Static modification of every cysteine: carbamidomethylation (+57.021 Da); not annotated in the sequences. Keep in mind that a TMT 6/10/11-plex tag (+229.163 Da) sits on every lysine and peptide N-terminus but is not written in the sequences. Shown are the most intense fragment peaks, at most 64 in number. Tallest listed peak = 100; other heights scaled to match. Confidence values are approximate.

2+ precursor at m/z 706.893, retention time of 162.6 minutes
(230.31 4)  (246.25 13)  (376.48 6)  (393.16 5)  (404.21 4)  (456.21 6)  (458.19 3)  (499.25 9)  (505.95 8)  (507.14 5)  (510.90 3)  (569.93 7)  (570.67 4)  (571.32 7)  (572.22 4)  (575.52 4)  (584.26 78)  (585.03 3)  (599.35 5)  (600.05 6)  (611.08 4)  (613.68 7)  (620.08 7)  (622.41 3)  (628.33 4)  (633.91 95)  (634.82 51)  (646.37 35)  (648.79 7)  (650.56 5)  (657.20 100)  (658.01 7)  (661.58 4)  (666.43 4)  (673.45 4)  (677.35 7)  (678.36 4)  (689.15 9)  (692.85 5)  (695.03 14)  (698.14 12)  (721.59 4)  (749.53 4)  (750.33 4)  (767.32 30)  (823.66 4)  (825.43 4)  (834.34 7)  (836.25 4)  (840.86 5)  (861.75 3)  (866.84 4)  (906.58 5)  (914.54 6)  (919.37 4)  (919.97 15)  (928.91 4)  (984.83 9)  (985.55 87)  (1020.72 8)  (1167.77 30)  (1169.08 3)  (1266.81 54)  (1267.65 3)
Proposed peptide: VGLFPYNFVQ - very high, 99%
Chemical formula: C67[13C]4H102N13[15N]O16
Monoisotopic mass: 1411.7703 Da
Explained intensity: 24%
Backbone bonds with an ion: 6 of 9
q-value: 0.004
Protein match: Dual adapter for phosphotyrosine and 3-phosphotyrosine and 3-phosphoinositide (PAPYR_9244, A0ABQ8UCJ1)
Taxon: Paratrimastix pyriformis
Precursor neutral mass: 1411.771 Da
Specificity: one end was not made by the enzyme
Fragment ions: {"246.25": "y2", "393.16": "y3", "499.25": "b3", "646.37": "b4", "698.14": "precursor-18^2+", "767.32": "y6", "906.58": "b6", "914.54": "y7", "1020.72": "b7", "1167.77": "b8", "1266.81": "b9", "1267.65": "b9 M+1"}

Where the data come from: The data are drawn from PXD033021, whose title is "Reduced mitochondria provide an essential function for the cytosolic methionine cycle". Origin (species): Paratrimastix pyriformis. Conditions of this sample: material: cells; tmt channels: differential centrifugation subcellular fractions (LOPIT). Proteins were subjected to digestion with trypsin. Note that the data were acquired on Orbitrap Fusion with CID fragmentation. Fragments were measured at unit resolution, so match them within 0.5 m/z.